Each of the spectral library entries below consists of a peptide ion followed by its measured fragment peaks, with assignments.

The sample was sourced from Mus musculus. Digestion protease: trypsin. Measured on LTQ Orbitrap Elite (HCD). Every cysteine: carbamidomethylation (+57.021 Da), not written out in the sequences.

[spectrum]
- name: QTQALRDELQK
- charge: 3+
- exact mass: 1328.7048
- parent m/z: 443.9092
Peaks
120.081/6%
129.066/6%
129.102/27% y1-18
130.086/13% y1-17
136.076/8%
147.113/21% y1
175.118/8%
181.545/12%
181.566/7%
185.092/7%
193.097/15%
199.181/7%
229.115/8%
235.119/21%
240.134/7%
257.160/11% y2-18
258.111/7%
258.145/21% y2-17
260.197/8%
264.134/9%
275.172/18% y2
281.645/6%
288.118/6%
291.637/18%
322.148/7%
323.135/7%
327.157/6%
341.143/7% b3-17
342.687/8%
386.204/12% y6-17^2+
394.716/13% y6^2+
404.214/11%
416.161/6%
426.558/6%
431.904/9%
432.234/13%
437.906/100% precursor-18^3+
451.259/13% y7^2+
462.728/6% b8-18^2+
463.231/7% b8-18^2+ isotope
467.203/16%
475.253/21%
478.266/7% y8-17^2+
485.216/42%
486.777/31% y8^2+
508.253/6%
519.271/14% b9-18^2+
542.293/30% b5
550.806/14% y9^2+
562.284/79%
583.301/10% b10-18^2+
593.309/7%
594.309/7%
601.334/11% y10^2+
628.335/10%
635.295/29%
642.359/8%
653.305/43%
656.845/9%
657.352/14%
675.367/29%
746.401/7%
759.422/6%
826.441/6%
ID confidence: probable